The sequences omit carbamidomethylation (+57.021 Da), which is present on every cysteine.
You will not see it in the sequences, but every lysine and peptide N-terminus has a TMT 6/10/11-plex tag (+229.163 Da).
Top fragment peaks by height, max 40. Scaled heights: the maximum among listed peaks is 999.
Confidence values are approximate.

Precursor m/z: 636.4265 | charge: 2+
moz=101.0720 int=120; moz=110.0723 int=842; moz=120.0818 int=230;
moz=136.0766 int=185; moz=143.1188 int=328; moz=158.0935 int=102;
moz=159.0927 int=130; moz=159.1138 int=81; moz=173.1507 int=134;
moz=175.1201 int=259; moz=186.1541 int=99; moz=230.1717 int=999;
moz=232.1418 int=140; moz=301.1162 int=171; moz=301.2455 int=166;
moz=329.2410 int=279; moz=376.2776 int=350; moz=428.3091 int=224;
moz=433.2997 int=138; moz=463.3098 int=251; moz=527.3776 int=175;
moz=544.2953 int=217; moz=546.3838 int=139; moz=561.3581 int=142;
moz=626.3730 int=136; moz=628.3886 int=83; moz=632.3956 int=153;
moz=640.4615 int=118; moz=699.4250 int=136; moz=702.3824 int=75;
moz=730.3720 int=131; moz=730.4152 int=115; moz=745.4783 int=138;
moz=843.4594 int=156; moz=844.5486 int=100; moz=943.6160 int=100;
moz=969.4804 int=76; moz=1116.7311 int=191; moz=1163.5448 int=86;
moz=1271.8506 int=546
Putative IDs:
1. VVVLAGAGK (secure, 99%)
Mods: only the fixed ones | Mass error: +0.5 ppm | Cleavages seen: 7 of 8 | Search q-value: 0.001 | Protein's organism: Cupriavidus necator | Precursor neutral mass: 1270.838 Da | Order not fixed by the main ion series: G6-A7
Peaks accounted for: 376.2776 [y1] | 433.2997 [y2] | 561.3581 [y4] | 632.3956 [y5] | 745.4783 [y6] | 844.5486 [y7] | 943.6160 [y8] | 329.2410 [b1] | 428.3091 [b2] | 527.3776 [b3] | 640.4615 [b4] | 301.2455 [a1] | 1271.8506 [precursor] | 230.1717 [cleaved tag]

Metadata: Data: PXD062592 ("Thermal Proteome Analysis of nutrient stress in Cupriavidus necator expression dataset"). This sample is of Cupriavidus necator H16 origin. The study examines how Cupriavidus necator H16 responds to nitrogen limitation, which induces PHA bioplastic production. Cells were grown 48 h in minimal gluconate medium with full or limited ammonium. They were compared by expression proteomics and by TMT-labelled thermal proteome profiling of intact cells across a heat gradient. Sample details: strain: H16; material: cells. Proteins were digested with trypsin. Instrument | Q Exactive. Peaks come from MaxQuant's processed lists, in which most multiply charged fragments are given as 1+.